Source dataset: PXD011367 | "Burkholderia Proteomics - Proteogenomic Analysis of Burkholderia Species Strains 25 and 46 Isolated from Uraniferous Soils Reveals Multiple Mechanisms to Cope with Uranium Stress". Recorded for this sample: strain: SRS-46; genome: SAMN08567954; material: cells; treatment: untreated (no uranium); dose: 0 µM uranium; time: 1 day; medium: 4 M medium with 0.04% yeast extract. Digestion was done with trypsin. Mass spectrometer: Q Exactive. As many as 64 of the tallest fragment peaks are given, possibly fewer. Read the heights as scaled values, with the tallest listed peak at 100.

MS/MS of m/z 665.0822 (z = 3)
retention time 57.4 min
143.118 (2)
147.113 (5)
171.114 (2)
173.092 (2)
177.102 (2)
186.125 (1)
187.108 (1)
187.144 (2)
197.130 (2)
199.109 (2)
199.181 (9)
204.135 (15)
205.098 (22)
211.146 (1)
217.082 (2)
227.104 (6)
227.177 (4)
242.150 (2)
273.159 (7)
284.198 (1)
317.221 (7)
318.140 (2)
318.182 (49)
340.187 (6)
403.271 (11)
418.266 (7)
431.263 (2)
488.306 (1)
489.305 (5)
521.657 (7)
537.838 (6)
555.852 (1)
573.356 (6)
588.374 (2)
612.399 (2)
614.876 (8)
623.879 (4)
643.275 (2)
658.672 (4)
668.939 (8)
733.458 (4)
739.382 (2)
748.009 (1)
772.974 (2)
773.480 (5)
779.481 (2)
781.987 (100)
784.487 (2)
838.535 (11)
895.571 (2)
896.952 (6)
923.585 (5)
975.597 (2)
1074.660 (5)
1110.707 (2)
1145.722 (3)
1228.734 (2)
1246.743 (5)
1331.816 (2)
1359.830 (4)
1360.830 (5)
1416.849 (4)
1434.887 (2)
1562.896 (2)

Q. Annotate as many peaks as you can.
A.
internal GL-CO 143.118
y1+ 147.113
internal GL 171.114
internal AT 173.092
a2+ 177.102
y2-H2O+ 186.125
y2-NH3+ 187.108
internal PV 197.130
internal PE-CO 199.109
internal LI-CO 199.181
y2+ 204.135
b2+ 205.098
internal IP 211.146
internal PE 227.104
internal LI 227.177
internal GLI 284.198
y3+ 317.221
b3+ 318.182
internal IPE 340.187
a4+ 403.271
y4+ 418.266
b4+ 431.263
y5+ 489.305
y11++ 555.852
y6+ 588.374
y12++ 612.399
y13++ 668.939
y14++ 733.458
y15-H2O++ 772.974
y15-NH3++ 773.480
b15-H2O++ 779.481
y15++ 781.987
y8+ 784.487
y16++ 838.535
y18++ 923.585
y11+ 1110.707

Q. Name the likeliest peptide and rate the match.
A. FGLIPELIGRLPVVATLGK 99%

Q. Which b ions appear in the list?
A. b2, b3 and b4.

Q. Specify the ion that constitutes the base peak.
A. That's y15++ at m/z 781.987, in other words the last 15 residues (PELIGRLPVVATLGK), charge 2+.

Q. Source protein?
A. ATP-dependent Clp protease ATP-binding subunit ClpX (clpX, A0A0J5ZKP2, Burkholderia cepacia), residues 298 to 316; the same sequence is also encoded elsewhere (other genes: 1).